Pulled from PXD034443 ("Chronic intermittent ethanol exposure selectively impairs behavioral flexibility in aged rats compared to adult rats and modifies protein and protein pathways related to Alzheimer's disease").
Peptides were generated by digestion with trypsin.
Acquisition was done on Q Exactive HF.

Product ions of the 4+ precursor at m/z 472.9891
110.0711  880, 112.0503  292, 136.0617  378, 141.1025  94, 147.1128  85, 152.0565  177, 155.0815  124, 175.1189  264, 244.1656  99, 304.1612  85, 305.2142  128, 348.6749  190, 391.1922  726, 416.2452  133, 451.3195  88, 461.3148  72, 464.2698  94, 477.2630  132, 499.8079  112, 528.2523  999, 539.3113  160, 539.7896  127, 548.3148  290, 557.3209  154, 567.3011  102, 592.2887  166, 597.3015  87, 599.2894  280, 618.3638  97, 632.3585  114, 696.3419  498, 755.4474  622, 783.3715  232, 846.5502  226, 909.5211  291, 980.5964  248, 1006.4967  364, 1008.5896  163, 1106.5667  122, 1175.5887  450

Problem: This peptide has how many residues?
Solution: It has 14 residues.

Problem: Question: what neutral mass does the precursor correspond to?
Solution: Multiplying (m/z − 1.00728) by 4 gives a neutral mass of 1887.927 Da.

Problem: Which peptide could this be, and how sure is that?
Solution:
  (+304.21)-RPQS(+79.97)PGVSPAHSER (99%)

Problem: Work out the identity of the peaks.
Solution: y4+ 528.2523 | H immonium 110.0711 | y3+ 391.1922 | b4-H3PO4+ 755.4474 | y6+ 696.3419 | b8-H2O+ 1175.5887 | b6-H3PO4+ 909.5211 | b8-H3PO4++ 548.3148 | y5+ 599.2894 | y1+ 175.1189 | y7+ 783.3715 | y6++ 348.6749 | b7-H3PO4+ 1008.5896 | intact tag 305.2142 | int PG 155.0815 | b7+ 1106.5667 | b10-H3PO4++ 632.3585 | b8++ 597.3015 | y2+ 304.1612 | b1+ 461.3148

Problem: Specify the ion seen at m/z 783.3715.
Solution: At m/z 783.3715 the ion is y7+, which denotes the last 7 residues (SPAHSER), charge 1+.

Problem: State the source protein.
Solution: Spen family transcriptional repressor (Spen, F1M816), residues 844 to 857.

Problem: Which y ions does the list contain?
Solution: y1, y2, y3, y4, y5, y6 and y7.